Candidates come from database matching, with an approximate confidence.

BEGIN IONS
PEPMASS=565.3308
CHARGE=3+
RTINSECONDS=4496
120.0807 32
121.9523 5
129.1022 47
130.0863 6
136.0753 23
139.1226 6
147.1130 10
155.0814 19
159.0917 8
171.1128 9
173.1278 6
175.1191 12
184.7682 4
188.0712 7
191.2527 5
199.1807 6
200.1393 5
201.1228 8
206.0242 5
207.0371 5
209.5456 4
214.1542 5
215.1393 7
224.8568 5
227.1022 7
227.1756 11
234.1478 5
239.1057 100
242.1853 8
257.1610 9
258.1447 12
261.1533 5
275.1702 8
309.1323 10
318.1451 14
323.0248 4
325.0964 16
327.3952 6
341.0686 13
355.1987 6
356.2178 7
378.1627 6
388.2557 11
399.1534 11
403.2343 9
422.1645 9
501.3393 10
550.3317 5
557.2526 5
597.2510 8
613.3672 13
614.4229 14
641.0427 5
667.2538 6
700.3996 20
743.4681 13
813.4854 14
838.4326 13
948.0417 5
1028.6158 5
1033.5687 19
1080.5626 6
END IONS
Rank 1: LKPTPEGDLEILLQK
ID confidence: 99%
Next best: none
Precursor mass error: +2.6 ppm | Bonds covered: 8 of 14 | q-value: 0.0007 | Source protein: Beta-lactoglobulin (LGB, P02754) | Organism: Bos taurus | Neutral mass: 1692.971 Da | Specificity: one end was not made by the enzyme | Residues whose order the peaks leave open: L1-K2, P3-D8
Ions assigned: 129.1022 (y1-H2O), 130.0863 (y1-NH3), 147.1130 (y1), 242.1853 (b2), 257.1610 (y2-H2O), 258.1447 (y2-NH3), 275.1702 (y2), 388.2557 (y3), 501.3393 (y4), 614.4229 (y5), 743.4681 (y6), 838.4326 (b8), 1080.5626 (b10)

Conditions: Species sampled: Homo sapiens. The sample: strain: SMS-CTR; material: rhabdomyosarcoma cell line; genotype: HRAS Q61K mutant; extract: multiplexed kinase inhibitor bead enrichment. The digesting enzyme was trypsin. How were the spectra acquired? On Q Exactive HF, using HCD.